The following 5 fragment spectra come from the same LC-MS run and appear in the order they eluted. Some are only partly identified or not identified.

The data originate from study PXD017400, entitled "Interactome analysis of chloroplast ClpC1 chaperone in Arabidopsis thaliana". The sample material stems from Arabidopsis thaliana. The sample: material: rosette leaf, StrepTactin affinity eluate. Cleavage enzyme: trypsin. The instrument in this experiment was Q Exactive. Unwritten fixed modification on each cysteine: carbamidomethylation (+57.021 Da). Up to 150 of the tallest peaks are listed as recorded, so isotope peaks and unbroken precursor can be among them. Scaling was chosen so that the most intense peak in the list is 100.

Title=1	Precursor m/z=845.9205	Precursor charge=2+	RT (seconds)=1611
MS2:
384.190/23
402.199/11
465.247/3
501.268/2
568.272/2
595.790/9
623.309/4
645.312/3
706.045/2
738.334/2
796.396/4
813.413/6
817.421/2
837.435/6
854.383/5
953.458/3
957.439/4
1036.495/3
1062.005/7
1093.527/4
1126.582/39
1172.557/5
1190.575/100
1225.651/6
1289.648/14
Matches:
1. NSTVVPGGGAIDM[Oxidation]EISK (confidence 90%)
Matched intensity: 83%
Cleavages seen: 6 of 16
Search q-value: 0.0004
Measured neutral mass: 1689.826 Da
Peak labels:
  384.190 b4-H2O
  402.199 b4
  501.268 b5
  595.790 y12 2+
  623.309 y5
  738.334 y6
  1036.495 y10
  1093.527 y11
  1126.582 y12-CH4SO
  1172.557 y12-H2O
  1190.575 y12
  1225.651 y13-CH4SO
  1289.648 y13

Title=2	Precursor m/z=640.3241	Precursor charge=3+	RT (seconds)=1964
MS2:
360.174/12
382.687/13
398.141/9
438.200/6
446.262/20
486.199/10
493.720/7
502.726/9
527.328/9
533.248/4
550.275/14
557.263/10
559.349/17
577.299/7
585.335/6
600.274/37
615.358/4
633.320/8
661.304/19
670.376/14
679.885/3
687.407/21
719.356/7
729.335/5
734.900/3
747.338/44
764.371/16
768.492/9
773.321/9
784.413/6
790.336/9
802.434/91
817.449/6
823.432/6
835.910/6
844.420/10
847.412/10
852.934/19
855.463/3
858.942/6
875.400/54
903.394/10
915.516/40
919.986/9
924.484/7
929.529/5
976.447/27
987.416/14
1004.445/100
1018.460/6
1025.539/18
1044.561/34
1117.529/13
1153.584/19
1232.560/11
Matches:
1. DVGRGDFQELDQIEAVK (confidence 99%)
Matched intensity: 68%
Cleavages seen: 9 of 16
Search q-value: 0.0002
Measured neutral mass: 1917.950 Da
Peak labels:
  438.200 b8 2+
  446.262 y4
  493.720 b9-H2O 2+
  502.726 b9 2+
  559.349 y5
  600.274 b6
  670.376 y6-NH3
  687.407 y6
  729.335 b7-H2O
  747.338 b7
  784.413 y7-H2O
  802.434 y7
  844.420 y15-NH3 2+
  847.412 a8
  852.934 y15 2+
  875.400 b8
  915.516 y8
  976.447 a9
  987.416 b9-NH3
  1004.445 b9
  1044.561 y9
  1117.529 b10
  1232.560 b11

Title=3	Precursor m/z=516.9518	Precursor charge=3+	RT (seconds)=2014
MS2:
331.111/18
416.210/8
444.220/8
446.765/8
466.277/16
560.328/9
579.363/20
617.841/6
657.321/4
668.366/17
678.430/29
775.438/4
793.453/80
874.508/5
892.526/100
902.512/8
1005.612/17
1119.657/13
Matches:
1. NVTDNIVDVIYKR (confidence 99%)
Matched intensity: 89%
Cleavages seen: 9 of 12
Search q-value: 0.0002
Measured neutral mass: 1547.834 Da
Peak labels:
  446.765 y7 2+
  466.277 y3
  560.328 y9 2+
  579.363 y4
  617.841 y10 2+
  657.321 b6
  668.366 y11 2+
  678.430 y5
  775.438 y6-H2O
  793.453 y6
  874.508 y7-H2O
  892.526 y7
  1005.612 y8
  1119.657 y9

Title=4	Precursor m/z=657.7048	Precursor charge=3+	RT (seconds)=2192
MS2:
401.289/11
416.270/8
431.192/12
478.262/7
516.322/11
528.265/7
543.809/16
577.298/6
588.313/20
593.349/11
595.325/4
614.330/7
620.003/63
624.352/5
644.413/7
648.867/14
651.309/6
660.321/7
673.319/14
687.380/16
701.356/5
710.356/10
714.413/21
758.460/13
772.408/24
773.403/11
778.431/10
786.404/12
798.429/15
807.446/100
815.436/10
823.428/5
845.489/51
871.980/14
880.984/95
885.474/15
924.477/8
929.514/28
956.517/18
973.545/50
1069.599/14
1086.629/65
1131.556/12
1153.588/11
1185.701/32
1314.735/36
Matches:
1. LPFGEIEVLQSNKDLIR (confidence 99%)
Matched intensity: 73%
Cleavages seen: 13 of 16
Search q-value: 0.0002
Measured neutral mass: 1970.093 Da
Peak labels:
  401.289 y3
  431.192 internal-PFGE
  478.262 y8-H2O 2+
  516.322 y4
  543.809 y9 2+
  593.349 y10 2+
  644.413 y5
  648.867 y11-H2O 2+
  673.319 internal-PFGEIE
  714.413 y12 2+
  758.460 y6
  786.404 b7
  798.429 y14-H2O 2+
  807.446 y14 2+
  845.489 y7
  871.980 y15-H2O 2+
  880.984 y15 2+
  885.474 b8
  929.514 y16 2+
  956.517 y8-NH3
  973.545 y8
  1069.599 y9-NH3
  1086.629 y9
  1185.701 y10
  1314.735 y11

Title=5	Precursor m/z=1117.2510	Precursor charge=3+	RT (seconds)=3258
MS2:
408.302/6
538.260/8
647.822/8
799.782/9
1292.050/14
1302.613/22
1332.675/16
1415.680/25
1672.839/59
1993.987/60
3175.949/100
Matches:
1. AISTSNISSVIAVLSYAGSLLGNDYHEALQQK (confidence 60%)
Measured neutral mass: 3348.731 Da
Peak labels:
  1302.613 y11
  1415.680 y12
  1672.839 y15
  1993.987 y18